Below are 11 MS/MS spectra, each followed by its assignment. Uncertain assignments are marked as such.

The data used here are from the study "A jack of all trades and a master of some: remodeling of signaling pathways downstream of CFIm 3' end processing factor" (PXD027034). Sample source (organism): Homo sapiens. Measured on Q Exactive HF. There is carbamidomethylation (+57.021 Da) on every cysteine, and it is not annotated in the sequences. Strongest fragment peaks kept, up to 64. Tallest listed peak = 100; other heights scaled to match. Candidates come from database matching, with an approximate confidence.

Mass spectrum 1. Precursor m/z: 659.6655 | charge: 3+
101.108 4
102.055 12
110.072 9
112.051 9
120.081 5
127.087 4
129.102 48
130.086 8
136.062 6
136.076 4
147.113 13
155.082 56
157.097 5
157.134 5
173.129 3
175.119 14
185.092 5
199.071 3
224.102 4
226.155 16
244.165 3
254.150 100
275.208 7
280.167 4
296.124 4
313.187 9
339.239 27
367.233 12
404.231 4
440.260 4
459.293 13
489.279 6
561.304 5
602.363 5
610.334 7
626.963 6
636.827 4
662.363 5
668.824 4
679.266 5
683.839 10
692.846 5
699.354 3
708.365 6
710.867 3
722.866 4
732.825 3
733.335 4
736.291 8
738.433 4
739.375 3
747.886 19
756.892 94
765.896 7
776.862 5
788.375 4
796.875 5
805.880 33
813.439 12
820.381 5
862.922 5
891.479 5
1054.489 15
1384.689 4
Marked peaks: no ion series assigned
Peptide: no confident match

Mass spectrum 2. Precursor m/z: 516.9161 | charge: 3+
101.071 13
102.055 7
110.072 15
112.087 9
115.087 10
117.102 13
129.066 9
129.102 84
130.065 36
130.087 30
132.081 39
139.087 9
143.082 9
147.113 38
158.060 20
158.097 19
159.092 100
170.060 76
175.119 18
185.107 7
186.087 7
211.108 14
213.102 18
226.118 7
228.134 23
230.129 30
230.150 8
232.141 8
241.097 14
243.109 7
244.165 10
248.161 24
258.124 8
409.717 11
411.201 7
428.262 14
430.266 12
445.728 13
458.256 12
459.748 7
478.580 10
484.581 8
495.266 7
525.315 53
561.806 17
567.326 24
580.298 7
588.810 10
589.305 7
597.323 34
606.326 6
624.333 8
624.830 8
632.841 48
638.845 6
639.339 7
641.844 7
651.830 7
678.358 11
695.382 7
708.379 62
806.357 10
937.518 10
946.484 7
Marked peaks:
147.113 y1
248.161 y2
258.124 b2
129.102 y1-H2O
130.087 y1-NH3
230.150 y2-H2O
430.266 y4-H3PO4
567.326 y5-H3PO4
695.382 y6-H3PO4
937.518 y8-H3PO4
561.806 y10-H3PO4++
597.323 y11-H3PO4++
632.841 y12-H3PO4++
230.129 a2
101.071 imm Q
110.072 imm H
159.092 imm W
Peptide: WAAGQNKQHS(+79.97)ITK (confidence 0.98)
Mods: phosphorylation on S10; Bonds covered: 3 of 12; Organism: Homo sapiens; Residues whose order the peaks leave open: W1-A2, A3-I11

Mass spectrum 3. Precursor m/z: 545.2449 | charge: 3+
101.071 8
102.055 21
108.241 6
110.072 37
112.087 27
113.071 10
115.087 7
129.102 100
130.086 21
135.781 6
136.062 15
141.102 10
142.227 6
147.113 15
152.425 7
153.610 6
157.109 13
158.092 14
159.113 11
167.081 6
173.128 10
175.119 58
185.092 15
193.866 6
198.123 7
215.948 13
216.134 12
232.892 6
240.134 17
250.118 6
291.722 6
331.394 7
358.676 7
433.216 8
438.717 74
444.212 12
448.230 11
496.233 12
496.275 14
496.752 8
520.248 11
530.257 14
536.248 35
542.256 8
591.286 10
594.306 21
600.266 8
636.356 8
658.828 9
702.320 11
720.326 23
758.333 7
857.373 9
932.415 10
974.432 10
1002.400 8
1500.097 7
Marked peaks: no ion series assigned
Peptide: not identified

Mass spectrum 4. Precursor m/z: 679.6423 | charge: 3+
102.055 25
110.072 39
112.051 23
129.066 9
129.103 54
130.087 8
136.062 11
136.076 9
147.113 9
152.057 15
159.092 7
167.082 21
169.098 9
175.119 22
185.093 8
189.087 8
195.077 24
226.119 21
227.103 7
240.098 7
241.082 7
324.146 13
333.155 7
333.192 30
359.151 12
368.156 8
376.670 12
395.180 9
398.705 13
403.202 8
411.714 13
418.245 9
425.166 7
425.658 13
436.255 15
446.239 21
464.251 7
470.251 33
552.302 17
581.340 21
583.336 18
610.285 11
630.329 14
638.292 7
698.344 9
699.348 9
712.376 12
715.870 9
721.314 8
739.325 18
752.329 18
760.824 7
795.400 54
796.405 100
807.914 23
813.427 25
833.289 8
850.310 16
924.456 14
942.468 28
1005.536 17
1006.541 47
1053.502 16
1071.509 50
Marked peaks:
147.113 y1
333.192 y2
470.251 y3
583.336 y4
712.376 y5
813.427 y6
942.468 y7
1071.509 y8
129.103 y1-H2O
130.087 y1-NH3
796.405 y6-NH3
398.705 y6-NH3++
924.456 y7-H2O
1053.502 y8-H2O
240.098 b2-NH3
850.310 b7-NH3
425.166 b7-H2O++
425.658 b7-NH3++
324.146 int. HW
102.055 imm E
110.072 imm H
159.092 imm W
Peptide: QQS(+79.97)KSNNVEETEIHWK (confidence 0.55); QQSKS(+79.97)NNVEETEIHWK (confidence 0.45)
These differ only in where the modification sits.
Organism: Homo sapiens

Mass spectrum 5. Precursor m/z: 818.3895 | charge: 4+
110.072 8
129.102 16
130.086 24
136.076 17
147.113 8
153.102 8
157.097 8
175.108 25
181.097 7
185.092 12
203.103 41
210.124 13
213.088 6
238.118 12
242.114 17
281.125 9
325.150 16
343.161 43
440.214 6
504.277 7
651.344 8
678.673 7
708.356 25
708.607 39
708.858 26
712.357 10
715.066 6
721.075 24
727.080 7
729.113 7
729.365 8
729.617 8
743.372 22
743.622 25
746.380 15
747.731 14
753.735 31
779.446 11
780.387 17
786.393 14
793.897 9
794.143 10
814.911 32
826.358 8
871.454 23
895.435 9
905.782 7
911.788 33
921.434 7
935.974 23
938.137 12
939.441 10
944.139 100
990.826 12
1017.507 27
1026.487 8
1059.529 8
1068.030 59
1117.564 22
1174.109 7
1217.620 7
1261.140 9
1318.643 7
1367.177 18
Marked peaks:
147.113 y1
504.277 y5
651.344 y6
779.446 y7
746.380 y13++
814.911 y14++
871.454 y15++
935.974 y16++
1017.507 y17++
678.673 y17+++
1068.030 y18++
712.357 y18+++
1117.564 y19++
1174.109 y20++
1217.620 y21++
1261.140 y22++
1318.643 y23++
1367.177 y24++
911.788 y24+++
944.139 y25+++
203.103 b2
129.102 y1-H2O
130.086 y1-NH3
185.092 b2-H2O
242.114 b3-H2O
343.161 b4-H3PO4
440.214 b5-H3PO4
826.358 b9-H3PO4
939.441 b10-H3PO4
175.108 a2
793.897 precursor-H3PO4++++
213.088 int. PD
110.072 imm H
136.076 imm Y
794.143 precursor-H3PO4++++ isotope
Peptide: TTGT(+79.97)PPDSSLVTYELHSRPEQDKFSQAAK (confidence 0.85); TT(+79.97)GTPPDSSLVTYELHSRPEQDKFSQAAK (confidence 0.05); T(+79.97)TGTPPDSSLVTYELHSRPEQDKFSQAAK (confidence 0.05)
These differ only in where the modification sits.
Mods: phosphorylation on T4; Bonds covered: 18 of 28; Organism: Homo sapiens; Residues whose order the peaks leave open: G3-T4, S17-D22, S25-A28

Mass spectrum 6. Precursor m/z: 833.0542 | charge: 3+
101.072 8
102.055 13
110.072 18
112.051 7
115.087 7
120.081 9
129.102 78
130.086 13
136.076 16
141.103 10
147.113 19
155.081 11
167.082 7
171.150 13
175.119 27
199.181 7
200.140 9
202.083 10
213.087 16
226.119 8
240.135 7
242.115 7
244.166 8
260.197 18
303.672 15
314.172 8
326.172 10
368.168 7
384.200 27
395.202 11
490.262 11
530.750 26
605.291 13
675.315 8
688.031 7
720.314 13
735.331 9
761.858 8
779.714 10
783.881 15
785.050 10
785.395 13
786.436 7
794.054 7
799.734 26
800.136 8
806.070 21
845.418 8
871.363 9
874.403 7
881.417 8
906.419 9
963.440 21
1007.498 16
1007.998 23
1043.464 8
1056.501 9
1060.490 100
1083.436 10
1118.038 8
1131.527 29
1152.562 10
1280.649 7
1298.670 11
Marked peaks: no ion series assigned
Peptide: unidentified

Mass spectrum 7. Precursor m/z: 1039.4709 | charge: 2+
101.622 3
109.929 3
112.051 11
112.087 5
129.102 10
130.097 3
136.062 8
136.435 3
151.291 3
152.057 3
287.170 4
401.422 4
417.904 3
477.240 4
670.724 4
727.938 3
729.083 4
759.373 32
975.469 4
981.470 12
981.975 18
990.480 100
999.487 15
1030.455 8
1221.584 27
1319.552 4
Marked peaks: no ion series assigned
Peptide: unassigned

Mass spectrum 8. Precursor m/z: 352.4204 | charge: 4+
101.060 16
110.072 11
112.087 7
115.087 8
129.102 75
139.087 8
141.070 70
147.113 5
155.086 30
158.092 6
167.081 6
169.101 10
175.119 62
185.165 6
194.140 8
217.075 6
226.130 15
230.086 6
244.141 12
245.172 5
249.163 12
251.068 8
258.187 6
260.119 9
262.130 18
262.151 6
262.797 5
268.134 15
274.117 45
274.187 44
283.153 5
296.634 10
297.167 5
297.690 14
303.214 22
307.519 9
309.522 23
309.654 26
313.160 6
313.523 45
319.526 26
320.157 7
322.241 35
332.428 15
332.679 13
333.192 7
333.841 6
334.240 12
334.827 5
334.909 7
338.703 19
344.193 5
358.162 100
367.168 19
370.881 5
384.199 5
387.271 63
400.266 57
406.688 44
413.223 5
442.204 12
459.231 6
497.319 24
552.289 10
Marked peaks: no ion series assigned
Peptide: unassigned

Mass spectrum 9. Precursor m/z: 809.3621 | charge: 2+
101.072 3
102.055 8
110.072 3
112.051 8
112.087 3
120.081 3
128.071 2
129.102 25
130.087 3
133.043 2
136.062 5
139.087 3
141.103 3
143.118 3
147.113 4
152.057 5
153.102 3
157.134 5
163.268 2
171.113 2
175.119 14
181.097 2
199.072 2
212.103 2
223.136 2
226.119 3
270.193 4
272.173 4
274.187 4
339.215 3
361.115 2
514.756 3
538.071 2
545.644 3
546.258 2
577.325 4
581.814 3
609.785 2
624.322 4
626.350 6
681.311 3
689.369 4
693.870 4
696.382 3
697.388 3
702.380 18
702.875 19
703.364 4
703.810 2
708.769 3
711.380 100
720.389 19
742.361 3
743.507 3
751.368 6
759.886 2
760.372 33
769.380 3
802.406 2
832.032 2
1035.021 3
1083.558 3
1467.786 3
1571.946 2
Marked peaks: no ion series assigned
Peptide: no reliable match

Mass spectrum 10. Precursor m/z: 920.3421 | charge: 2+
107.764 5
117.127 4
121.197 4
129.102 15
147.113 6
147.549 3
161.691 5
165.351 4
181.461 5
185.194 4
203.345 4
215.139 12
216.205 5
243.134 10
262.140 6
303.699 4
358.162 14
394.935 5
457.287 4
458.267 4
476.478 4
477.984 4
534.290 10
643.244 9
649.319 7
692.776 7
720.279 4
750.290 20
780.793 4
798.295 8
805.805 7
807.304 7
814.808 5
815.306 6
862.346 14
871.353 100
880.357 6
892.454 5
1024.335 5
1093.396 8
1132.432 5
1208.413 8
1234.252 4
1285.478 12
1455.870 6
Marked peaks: no ion series assigned
Peptide: no reliable match

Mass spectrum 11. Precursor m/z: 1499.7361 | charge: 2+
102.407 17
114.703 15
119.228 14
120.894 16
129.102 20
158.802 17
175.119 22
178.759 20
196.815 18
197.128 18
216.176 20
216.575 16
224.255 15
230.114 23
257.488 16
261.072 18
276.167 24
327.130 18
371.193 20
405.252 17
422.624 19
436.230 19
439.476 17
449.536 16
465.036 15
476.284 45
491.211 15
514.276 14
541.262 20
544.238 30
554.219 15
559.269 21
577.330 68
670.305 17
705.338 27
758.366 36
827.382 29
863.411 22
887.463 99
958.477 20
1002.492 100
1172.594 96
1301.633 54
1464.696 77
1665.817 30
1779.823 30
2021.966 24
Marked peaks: no ion series assigned
Peptide: unidentified